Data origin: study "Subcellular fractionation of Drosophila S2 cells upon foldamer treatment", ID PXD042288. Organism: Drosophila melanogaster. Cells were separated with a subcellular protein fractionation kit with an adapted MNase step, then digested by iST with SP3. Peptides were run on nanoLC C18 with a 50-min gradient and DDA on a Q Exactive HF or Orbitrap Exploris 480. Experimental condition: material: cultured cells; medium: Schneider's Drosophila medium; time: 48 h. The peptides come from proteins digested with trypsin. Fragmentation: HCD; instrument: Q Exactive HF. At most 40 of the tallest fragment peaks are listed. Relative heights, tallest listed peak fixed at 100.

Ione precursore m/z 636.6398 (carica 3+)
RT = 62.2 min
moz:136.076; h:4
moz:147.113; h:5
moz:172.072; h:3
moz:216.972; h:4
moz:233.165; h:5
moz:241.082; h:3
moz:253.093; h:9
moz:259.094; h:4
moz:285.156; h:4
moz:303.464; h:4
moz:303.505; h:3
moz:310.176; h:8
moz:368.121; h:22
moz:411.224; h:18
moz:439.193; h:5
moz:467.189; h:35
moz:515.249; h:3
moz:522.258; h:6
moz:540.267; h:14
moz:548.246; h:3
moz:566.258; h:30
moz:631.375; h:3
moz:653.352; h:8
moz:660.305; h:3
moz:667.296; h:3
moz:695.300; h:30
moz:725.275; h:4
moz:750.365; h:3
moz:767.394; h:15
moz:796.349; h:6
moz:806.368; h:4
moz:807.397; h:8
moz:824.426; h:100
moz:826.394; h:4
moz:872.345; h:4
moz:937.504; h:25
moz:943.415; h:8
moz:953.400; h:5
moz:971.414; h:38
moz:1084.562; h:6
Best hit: DHDVVEEFIGNIETYK, confident, 99%
Mods: none
Theoretical neutral mass: 1906.8949 Da
Mass error: +1.4 ppm
Matched intensity: 68%
Cleavages seen: 13 of 15
Species: Drosophila melanogaster
Observed mass: 1906.898 Da
Residues the ladder does not order: D1-H2, I9-G10
Peak identities: 136.076 imm. Y; 147.113 y1; 172.072 internal GN; 241.082 internal EE-H2O; 253.093 b2; 259.094 internal EE; 285.156 internal IGN; 310.176 y2; 368.121 b3; 411.224 y3; 439.193 a4; 467.189 b4; 522.258 y4-H2O; 540.267 y4; 548.246 b5-H2O; 566.258 b5; 653.352 y5; 695.300 b6; 750.365 y6-NH3; 767.394 y6; 807.397 y7-NH3; 937.504 y8; 943.415 a8; 953.400 b8-H2O; 971.414 b8; 1084.562 y9